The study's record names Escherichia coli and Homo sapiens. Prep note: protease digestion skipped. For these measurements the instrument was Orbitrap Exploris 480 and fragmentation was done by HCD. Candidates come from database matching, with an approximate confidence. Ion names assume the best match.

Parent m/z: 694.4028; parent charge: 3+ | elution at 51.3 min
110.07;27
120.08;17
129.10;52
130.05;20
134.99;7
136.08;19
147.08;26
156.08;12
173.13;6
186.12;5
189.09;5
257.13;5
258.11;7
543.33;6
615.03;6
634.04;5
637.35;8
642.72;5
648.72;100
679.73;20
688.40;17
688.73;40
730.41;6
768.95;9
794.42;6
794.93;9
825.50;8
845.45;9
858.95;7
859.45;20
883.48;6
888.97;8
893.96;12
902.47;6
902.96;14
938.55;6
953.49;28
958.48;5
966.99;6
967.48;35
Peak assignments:
- 156.08: y1
- 257.13: y2
- 883.48: y8
- 768.95: y14^2
- 825.50: y15^2
- 189.09: b2
- 543.33: b10^2
- 938.55: y17-NH3^2
- 258.11: b3-H2O
- 688.40: prec-H2O^3
- 688.73: prec-NH3^3
- 110.07: H immonium
Call: TSSRIGLLTRISGQVVRTH, probability 90%
PTMs: none
Molecular formula: C88H157N31O27
Mass error: +0.0 ppm
Explained intensity: 24%
Bonds covered: 7 of 18
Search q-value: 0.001
Protein match: DNA replication licensing factor MCM6 (MCM6, Q14566)
Protein positions: 127-145
Observed mass: 2080.187 Da